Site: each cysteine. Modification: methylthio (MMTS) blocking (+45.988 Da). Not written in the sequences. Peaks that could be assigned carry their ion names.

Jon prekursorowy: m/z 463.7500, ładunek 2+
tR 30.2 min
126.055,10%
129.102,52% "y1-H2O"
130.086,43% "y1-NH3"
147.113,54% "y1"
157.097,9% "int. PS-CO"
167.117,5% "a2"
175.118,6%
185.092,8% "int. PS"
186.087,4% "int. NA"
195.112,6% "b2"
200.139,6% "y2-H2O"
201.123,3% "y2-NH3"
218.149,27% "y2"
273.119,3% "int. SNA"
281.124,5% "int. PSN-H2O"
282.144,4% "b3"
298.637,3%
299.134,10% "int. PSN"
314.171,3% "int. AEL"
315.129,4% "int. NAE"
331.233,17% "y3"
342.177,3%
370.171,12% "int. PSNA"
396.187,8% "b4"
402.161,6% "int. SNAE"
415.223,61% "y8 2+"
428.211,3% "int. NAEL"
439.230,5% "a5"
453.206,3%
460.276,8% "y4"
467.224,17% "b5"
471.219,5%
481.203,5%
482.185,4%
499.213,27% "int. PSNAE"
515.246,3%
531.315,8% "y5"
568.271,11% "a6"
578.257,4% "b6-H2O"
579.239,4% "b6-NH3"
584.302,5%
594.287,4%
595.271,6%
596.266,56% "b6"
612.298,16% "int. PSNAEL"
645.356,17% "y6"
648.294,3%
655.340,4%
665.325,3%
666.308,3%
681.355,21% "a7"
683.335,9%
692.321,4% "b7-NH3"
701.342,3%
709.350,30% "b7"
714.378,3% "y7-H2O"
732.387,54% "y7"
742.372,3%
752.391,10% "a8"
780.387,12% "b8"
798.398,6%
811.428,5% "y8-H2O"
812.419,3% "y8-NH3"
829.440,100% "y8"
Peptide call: PPSNAELAK - 0.99
Error: -1.6 ppm; Bond coverage: 8 of 8; Peptide ends: one end was not made by the enzyme; Residues the ladder does not order: none

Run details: Organism: Marchantia polymorpha. Protein cleavage by trypsin. The instrument was Orbitrap Exploris 480, and the fragmentation method was HCD.